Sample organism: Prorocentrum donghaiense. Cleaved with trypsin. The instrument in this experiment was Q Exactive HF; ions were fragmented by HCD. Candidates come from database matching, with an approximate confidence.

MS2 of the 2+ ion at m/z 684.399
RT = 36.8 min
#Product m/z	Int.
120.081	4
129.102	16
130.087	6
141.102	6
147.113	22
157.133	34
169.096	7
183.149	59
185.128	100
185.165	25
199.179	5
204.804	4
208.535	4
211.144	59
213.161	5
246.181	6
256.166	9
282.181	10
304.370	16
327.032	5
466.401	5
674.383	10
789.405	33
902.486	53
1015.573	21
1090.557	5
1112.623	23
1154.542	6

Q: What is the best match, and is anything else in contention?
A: IAAPLIDNSNLVK
Estimated confidence: high, 99%

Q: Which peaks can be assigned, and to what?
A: 147.113 is y1+ +K | 246.181 is y2+ +V | 674.383 is y6+ | 789.405 is y7+ +D | 902.486 is y8+ +I | 1015.573 is y9+ +L | 1112.623 is y10+ +P | 185.128 is b2+ +IA | 256.166 is b3+ +A | 129.102 is y1-H2O+ | 130.087 is y1-NH3+ | 157.133 is a2+ | 141.102 is AP-CO internal | 169.096 is AP internal | 183.149 is PL-CO internal | 185.165 is LV-CO internal | 211.144 is PL internal | 213.161 is LV internal | 282.181 is APL internal